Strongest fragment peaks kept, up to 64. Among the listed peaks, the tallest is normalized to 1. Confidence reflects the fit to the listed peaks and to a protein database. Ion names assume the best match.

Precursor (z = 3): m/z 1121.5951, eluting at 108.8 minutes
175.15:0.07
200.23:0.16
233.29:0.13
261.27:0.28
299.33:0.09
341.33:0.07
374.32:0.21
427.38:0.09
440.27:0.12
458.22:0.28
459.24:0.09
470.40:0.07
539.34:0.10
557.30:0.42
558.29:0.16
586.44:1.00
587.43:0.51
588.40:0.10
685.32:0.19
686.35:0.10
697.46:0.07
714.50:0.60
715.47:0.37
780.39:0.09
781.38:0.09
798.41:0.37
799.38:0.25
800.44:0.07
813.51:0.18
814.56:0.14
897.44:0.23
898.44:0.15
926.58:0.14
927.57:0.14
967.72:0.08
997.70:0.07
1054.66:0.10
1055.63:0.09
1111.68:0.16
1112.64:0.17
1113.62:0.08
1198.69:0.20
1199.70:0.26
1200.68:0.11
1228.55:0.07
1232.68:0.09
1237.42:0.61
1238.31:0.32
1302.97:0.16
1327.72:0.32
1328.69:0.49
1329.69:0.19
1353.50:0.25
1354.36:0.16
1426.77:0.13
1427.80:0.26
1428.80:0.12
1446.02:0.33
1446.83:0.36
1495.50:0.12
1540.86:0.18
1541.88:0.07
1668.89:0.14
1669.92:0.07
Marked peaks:
- 175.15: y1
- 233.29: a2
- 261.27: b2
- 374.32: b3
- 557.30: y4-H2O
- 558.29: y4-H2O M+1
- 967.72: y17^2
- 1232.68: y11
- 1237.42: y22^2
- 1302.97: y23^2
- 1353.50: y24^2
- 1446.02: y26^2
- 1495.50: y27^2
- 1540.86: b14-H2O
ID: FLLVGQTMPTLLDEDLTKDGIEALSSRPFR (confidence 90%)
PTMs: none
Chemical formula: C150H244N38O47S
Calculated mass: 3361.7592 Da
Error: +1.3 ppm
Bonds covered: 9 of 29
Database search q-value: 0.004
Organism: Homo sapiens
Order taken from the database: F1-L2, G5-Q6, P9-D13, E14-D19, G20-F29

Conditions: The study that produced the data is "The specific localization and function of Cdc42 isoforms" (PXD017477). The sample was prepared from Homo sapiens. The study asks whether the two splice isoforms of CDC42, the ubiquitous (CDC42u) and the brain isoform (CDC42b), bind different partners. GFP-tagged constitutively active forms of each isoform, and a GFP-only control, were expressed in HEK cells and pulled down with GFP-Trap beads. Co-precipitated proteins were identified by LC-MS/MS with 4 replicates per condition. Conditions of this sample: strain: HEK; material: cell lysate; extract: GFP-Trap immunoprecipitation, on-bead trypsin/LysC digest; time: 2 days after transfection. Proteolytic enzyme: trypsin. Run on Orbitrap Fusion, fragmented with HCD. The fragment scans are low resolution (about ±0.5 m/z).